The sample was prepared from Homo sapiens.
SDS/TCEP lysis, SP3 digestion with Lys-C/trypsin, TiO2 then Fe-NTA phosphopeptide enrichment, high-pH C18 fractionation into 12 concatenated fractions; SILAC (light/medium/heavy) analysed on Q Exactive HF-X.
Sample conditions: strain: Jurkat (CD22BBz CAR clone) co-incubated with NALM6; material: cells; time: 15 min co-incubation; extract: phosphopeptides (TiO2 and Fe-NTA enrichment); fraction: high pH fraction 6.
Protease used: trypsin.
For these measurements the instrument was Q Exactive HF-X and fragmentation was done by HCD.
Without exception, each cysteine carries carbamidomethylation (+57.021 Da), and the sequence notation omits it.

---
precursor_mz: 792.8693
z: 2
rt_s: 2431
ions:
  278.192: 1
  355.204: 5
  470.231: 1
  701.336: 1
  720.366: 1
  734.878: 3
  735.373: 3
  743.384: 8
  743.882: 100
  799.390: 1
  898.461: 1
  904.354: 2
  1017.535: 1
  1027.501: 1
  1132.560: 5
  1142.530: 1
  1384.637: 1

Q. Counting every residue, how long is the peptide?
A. It has 13 residues.

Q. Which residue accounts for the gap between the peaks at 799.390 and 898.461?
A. Observed difference: 99.071. Matching residue: valine (V). Residue mass: 99.068.

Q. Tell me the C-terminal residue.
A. Arginine, symbol R.

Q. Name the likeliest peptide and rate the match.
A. IS[+79.9663]R[+6.0201]DEVSLEDSSR[+6.0201] (0.99)

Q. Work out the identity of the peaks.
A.
m/z 355.204: y3
m/z 470.231: y4
m/z 799.390: y7
m/z 898.461: y8
m/z 1027.501: y9
m/z 1142.530: y10
m/z 1017.535: b9-H3PO4
m/z 1132.560: b10-H3PO4
m/z 743.882: precursor-H3PO4++

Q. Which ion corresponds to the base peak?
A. Peak at m/z 743.882, assigned precursor-H3PO4++: the whole peptide after loss of phosphoric acid.

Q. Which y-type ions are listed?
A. y3, y4, y7, y8, y9 and y10.

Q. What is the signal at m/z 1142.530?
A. The ion at m/z 1142.530 is y10, corresponding to the last 10 residues (DEVSLEDSSR), charge 1+.